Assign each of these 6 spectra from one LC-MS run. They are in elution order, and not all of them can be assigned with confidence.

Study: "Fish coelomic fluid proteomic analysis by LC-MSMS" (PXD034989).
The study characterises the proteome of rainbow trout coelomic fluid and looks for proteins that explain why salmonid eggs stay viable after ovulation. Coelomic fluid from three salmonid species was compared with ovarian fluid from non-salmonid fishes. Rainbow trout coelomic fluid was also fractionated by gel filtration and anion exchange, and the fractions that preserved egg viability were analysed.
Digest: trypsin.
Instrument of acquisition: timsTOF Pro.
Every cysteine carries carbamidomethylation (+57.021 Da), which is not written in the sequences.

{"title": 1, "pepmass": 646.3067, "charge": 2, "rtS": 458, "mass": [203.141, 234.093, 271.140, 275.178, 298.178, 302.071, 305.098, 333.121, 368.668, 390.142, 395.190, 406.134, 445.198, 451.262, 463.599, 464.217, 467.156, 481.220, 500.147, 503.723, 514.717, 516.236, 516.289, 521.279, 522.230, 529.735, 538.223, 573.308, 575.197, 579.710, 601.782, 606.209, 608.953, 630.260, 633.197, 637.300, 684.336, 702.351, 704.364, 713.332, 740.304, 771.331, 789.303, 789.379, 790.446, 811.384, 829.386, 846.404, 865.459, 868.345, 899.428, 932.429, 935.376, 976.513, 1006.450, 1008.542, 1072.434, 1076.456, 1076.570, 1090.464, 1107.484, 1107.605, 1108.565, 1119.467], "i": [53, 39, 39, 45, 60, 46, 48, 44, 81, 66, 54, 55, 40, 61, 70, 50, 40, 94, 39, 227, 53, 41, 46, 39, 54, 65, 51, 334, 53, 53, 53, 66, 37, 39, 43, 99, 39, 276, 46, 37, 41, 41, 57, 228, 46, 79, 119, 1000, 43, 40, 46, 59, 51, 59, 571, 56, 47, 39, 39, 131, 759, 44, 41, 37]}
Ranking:
* AITCGSEGNVQR [firm, 99%]
Ion assignments: 516.289 -> y4+; 573.308 -> y5+; 702.351 -> y6+; 789.379 -> y7+; 395.190 -> y7++; 846.404 -> y8+; 1006.450 -> y9+; 503.723 -> y9++; 1107.484 -> y10+; 684.336 -> y6-H2O+; 829.386 -> y8-NH3+; 1090.464 -> y10-NH3+; 601.782 -> y11-H2O++; 637.300 -> prec-H2O++; 271.140 -> internal GNV

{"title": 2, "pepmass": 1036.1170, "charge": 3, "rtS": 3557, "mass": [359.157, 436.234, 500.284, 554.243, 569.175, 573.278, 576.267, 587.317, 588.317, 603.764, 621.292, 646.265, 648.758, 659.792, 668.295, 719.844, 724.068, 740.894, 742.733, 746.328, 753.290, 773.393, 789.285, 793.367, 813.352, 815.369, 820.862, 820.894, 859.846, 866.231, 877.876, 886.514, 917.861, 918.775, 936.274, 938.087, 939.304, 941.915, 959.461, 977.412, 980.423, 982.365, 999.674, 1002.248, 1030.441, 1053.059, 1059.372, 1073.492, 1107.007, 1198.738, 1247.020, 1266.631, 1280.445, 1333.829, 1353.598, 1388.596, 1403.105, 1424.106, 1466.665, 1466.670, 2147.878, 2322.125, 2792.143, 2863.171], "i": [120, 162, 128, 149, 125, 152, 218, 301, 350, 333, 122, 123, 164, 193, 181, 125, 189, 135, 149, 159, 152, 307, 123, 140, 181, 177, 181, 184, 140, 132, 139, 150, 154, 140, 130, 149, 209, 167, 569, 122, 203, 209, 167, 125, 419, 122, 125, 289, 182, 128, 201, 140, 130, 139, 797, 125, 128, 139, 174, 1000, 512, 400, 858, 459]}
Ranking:
* SNSHVLSDPESAELYCDENGEWSGQAPK [good, 90%]
Ion assignments: 500.284 -> y5+; 587.317 -> y6+; 773.393 -> y7+; 959.461 -> y9+; 1073.492 -> y10+; 941.915 -> y16++; 977.412 -> y17++; 1353.598 -> b13+; 1466.670 -> b14+; 815.369 -> b15++; 2147.878 -> b19+; 2792.143 -> b25+; 2863.171 -> b26+; 621.292 -> b6-NH3+; 603.764 -> b12-H2O++; 668.295 -> b13-H2O++; 1030.441 -> prec-NH3+++

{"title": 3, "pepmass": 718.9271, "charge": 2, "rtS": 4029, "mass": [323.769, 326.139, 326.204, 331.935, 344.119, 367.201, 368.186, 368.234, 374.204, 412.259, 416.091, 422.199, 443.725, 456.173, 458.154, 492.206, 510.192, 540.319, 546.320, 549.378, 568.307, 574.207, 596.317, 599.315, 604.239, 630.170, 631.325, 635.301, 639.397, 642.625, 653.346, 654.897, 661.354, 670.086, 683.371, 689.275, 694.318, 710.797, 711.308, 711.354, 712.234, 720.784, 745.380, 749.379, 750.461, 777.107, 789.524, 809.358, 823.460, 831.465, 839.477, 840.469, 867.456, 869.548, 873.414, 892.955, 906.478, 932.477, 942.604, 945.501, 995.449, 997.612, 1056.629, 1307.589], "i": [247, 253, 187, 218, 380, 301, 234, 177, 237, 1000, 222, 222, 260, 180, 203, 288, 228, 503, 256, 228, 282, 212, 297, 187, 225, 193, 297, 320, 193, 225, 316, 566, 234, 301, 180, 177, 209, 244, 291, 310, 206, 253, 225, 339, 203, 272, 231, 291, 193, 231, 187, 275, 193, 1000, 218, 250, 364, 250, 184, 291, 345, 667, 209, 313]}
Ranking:
* AGPITGAPIITLGQK [good, 90%]
Ion assignments: 546.320 -> y5+; 869.548 -> y8+; 997.612 -> y10+; 654.897 -> y13++; 568.307 -> b7+

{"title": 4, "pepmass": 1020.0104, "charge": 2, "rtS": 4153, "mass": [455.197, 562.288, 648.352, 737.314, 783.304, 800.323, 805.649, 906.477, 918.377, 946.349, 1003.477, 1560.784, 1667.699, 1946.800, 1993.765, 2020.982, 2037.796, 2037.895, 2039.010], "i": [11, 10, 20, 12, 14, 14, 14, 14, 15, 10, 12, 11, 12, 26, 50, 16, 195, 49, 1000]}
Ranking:
* KDCTINNADVIFLVDSSK [tentative, 60%]
Ion assignments: 648.352 -> y6+; 2039.010 -> prec+

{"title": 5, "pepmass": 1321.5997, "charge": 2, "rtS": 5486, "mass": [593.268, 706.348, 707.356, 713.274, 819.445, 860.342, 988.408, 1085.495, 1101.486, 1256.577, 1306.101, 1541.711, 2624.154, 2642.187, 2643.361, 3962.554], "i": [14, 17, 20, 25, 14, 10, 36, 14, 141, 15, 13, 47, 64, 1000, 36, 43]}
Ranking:
* TFDSDFFQLPSTCNYLLASQCK [good, 90%]
Ion assignments: 593.268 -> y5+; 706.348 -> y6+; 819.445 -> y7+; 1256.577 -> y10+; 1541.711 -> y13+; 713.274 -> b6+; 860.342 -> b7+; 988.408 -> b8+; 1101.486 -> b9+; 2642.187 -> prec+

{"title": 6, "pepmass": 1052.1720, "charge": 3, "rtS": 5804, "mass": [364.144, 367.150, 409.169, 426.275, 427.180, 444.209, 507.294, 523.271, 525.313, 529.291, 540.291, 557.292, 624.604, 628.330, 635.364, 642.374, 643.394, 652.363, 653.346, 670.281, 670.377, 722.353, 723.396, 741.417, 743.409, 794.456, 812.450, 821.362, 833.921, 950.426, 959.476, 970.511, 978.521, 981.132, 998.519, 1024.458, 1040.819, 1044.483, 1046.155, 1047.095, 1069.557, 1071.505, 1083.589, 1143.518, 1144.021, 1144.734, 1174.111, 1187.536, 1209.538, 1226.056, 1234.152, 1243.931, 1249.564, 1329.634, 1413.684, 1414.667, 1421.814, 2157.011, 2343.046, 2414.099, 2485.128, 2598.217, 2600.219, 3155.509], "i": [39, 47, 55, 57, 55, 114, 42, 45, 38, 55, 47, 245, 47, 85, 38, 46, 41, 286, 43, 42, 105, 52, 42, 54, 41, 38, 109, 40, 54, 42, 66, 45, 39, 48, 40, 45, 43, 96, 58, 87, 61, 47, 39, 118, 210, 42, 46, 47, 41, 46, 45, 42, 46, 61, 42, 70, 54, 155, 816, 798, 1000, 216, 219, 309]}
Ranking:
* TLNDLIAAGEAGTYDFVFIDADKFNYDR [good, 90%]
Ion assignments: 1143.518 -> y9+; 2157.011 -> y18+; 2343.046 -> y20+; 2414.099 -> y21+; 2485.128 -> y22+; 2598.217 -> y23+; 1413.684 -> y25++; 444.209 -> b4+; 557.292 -> b5+; 670.377 -> b6+; 741.417 -> b7+; 812.450 -> b8+; 998.519 -> b10+; 1069.557 -> b11+; 427.180 -> b4-NH3+; 652.363 -> b6-H2O+; 653.346 -> b6-NH3+; 723.396 -> b7-H2O+; 794.456 -> b8-H2O+; 1046.155 -> prec-H2O+++; 507.294 -> internal FVFI